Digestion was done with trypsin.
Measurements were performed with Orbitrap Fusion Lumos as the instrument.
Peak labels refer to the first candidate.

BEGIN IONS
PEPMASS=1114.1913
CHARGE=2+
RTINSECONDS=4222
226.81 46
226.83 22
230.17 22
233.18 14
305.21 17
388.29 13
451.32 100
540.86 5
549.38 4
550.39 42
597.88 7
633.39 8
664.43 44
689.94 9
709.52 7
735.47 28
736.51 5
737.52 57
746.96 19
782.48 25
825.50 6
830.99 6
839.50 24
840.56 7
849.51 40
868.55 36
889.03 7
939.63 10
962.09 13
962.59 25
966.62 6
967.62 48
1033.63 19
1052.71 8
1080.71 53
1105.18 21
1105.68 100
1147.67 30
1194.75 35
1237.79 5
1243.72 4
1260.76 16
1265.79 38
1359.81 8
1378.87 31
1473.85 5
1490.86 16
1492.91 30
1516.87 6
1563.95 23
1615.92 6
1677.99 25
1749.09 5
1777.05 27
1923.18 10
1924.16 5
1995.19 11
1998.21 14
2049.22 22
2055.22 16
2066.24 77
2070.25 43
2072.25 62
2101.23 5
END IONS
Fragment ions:
451.32: y1+ +K[TMTpro]
550.39: y2+ +V
664.43: y3+ +N
735.47: y4+ +A
849.51: y5+ +N
962.59: y6+ +L
1033.63: y7+ +A
1147.67: y8+ +N
1260.76: y9+ +I
1490.86: y11+ +MV
737.52: b1+ +[TMTpro]-K[TMTpro]
868.55: b2+ +M
967.62: b3+ +V
1080.71: b4+ +I
1194.75: b5+ +N
1265.79: b6+ +A
633.39: b6++
1378.87: b7+ +L
689.94: b7++
1492.91: b8+ +N
746.96: b8++
1563.95: b9+ +A
782.48: b9++
1677.99: b10+ +N
839.50: b10++
1777.05: b11+ +V
889.03: b11++
1243.72: y9-NH3+
830.99: b10-NH3++
709.52: a1+
840.56: a2+
939.63: a3+
1052.71: a4+
1237.79: a6+
1105.18: parent-H2O++
1105.68: parent-NH3++
305.21: tag ion
Best match: [TMTpro]-K[TMTpro]MVINALNANVK[TMTpro], near certain, 99%
Mods: a TMTpro tag on the N-terminus, a TMTpro tag on K1 and a TMTpro tag on K12; Formula: C81[13C]21H178N20[15N]6O25S; Precursor error: -1.0 ppm; Explained intensity: 69%; Precursor neutral mass: 2226.368 Da; Order taken from the database: none